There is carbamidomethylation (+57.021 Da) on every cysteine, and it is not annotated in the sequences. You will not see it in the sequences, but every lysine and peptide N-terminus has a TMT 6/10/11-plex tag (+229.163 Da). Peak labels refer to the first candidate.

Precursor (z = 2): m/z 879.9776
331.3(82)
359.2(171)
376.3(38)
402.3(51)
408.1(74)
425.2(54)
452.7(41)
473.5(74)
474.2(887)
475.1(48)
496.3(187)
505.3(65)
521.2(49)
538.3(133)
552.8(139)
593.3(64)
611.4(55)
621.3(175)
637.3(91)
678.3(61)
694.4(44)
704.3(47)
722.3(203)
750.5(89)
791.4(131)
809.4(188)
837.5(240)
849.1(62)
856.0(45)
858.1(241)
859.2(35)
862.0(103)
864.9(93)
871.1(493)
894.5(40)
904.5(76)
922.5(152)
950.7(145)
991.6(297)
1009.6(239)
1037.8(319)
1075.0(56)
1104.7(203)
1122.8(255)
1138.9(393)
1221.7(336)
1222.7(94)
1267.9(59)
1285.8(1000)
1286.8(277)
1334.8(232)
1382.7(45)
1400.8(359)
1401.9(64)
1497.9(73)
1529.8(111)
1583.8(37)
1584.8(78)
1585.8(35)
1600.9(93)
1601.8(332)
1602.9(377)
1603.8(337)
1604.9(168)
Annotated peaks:
y3 +YSR	425.2
y4 +L	538.3
y5 +V	637.3
y6 +L	750.5
y7 +S	837.5
y8 +L	950.7
y9 +S	1037.8
y10 +T	1138.9
y11 +F	1285.8
y12 +D	1400.8
b1 +E	359.2
b2 +D	474.2
b3 +F	621.3
b4 +T	722.3
b5 +S	809.4
b6 +L	922.5
b7 +S	1009.6
b9 +LV	1221.7
b10 +L	1334.8
b11 +Y	1497.9
b12 +S	1584.8
y3-NH3	408.1
y12-H2O	1382.7
b4-H2O	704.3
b5-H2O	791.4
b6-H2O	904.5
b7-H2O	991.6
b8-H2O	1104.7
a1	331.3
a3	593.3
a4	694.4
a6	894.5
prec-H2O++	871.1
b2 isotope	475.1
b9 isotope	1222.7
y11 isotope	1286.8
y12 isotope	1401.9
b12 isotope	1585.8
Potential peptides:
* EDFTSLSLVLYSR, 0.99
Elemental formula: C77[13C]4H128N17[15N]O25
Precursor mass error: +0.2 ppm
Precursor neutral mass: 1757.941 Da

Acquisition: The sample was obtained from Homo sapiens. Exploratory study of the host proteome in bronchoalveolar lavage fluid supernatant from tuberculosis patients, comparing active pretreatment TB cases with clinically cured patients at the end of standard 6-month therapy (one of whom later relapsed). All ten patient samples were multiplexed in a single TMT 10-plex set and fractionated into 10 fractions before LC-MS. The peptides come from proteins digested with trypsin. Setup: Orbitrap Fusion Lumos, CID. Low-resolution MS/MS; allow 0.5 m/z on fragment masses.